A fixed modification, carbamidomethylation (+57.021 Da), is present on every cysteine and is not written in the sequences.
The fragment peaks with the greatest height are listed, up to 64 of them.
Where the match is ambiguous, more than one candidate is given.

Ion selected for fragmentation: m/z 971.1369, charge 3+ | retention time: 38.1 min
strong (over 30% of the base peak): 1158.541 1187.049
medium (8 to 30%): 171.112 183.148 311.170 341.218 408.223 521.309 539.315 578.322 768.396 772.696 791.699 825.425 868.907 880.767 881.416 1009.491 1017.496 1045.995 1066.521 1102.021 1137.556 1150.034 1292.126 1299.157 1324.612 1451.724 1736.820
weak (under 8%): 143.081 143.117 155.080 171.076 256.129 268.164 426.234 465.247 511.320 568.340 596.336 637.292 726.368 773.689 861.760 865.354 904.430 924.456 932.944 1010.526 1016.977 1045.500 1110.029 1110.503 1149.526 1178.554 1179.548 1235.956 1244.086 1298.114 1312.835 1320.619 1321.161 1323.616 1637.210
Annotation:
m/z 143.081: GP[Oxidation]-CO internal
m/z 143.117: a2
m/z 155.080: GP internal
m/z 171.076: GP[Oxidation] internal
m/z 171.112: b2
m/z 256.129: TGP internal
m/z 268.164: GPI internal
m/z 311.170: b4-H2O
m/z 408.223: b5-H2O
m/z 426.234: b5
m/z 511.320: a6
m/z 521.309: b6-H2O
m/z 539.315: b6
m/z 568.340: a7
m/z 578.322: b7-H2O
m/z 596.336: b7
m/z 726.368: y16 2+
m/z 768.396: y8
m/z 825.425: y9
m/z 868.907: y19 2+
m/z 904.430: y20 2+
m/z 932.944: y21 2+
m/z 1009.491: y11
m/z 1016.977: y23 2+
m/z 1045.500: y24 2+
m/z 1045.995: y24 2+ M+1
m/z 1066.521: y12
m/z 1102.021: y25 2+
m/z 1137.556: y13
m/z 1149.526: y26-H2O 2+
m/z 1150.034: y26-NH3 2+
m/z 1158.541: y26 2+
m/z 1178.554: y27-NH3 2+
m/z 1187.049: y27 2+
m/z 1292.126: y29 2+
m/z 1320.619: y30 2+
m/z 1323.616: y15
m/z 1324.612: b31-H2O 2+
m/z 1451.724: y16
m/z 1736.820: y19
Putative peptide: GLTGPIGP[Oxidation]P[Oxidation]GPAGAP[Oxidation]GDKGEAGPSGPP[Oxidation]GPTGAR
Estimated probability: 0.65
Other candidates: none found
Measured neutral mass: 2910.389 Da

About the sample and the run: Proteolysis was carried out with trypsin. Recorded on LTQ Orbitrap Velos.